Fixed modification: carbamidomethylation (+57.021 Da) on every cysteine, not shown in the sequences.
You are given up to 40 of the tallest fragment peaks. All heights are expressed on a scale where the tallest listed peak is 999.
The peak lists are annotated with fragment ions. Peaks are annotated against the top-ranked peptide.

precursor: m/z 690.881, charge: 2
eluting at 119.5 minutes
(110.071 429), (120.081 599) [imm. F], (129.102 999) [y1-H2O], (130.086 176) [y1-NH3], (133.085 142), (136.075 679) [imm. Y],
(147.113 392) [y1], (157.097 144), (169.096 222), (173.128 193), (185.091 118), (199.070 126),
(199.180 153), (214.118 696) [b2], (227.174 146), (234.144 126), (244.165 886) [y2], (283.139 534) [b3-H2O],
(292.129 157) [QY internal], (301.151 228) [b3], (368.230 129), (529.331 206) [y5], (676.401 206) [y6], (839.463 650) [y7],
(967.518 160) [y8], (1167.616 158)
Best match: VNSLQYFATLPK
ID confidence: confident
Mods: none
Formula: C65H101N15O18
Theoretical neutral mass: 1379.7449 Da
Protein match: Secreted acid phosphatase, putative (PBANKA_0819000, A0A509AIN2)
Taxon: Plasmodium berghei
Neutral mass: 1379.747 Da
Order not shown by the fragments: V1-N2, A8-L10

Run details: Proteins were cut into peptides with trypsin. Spectra were acquired on Q Exactive Plus.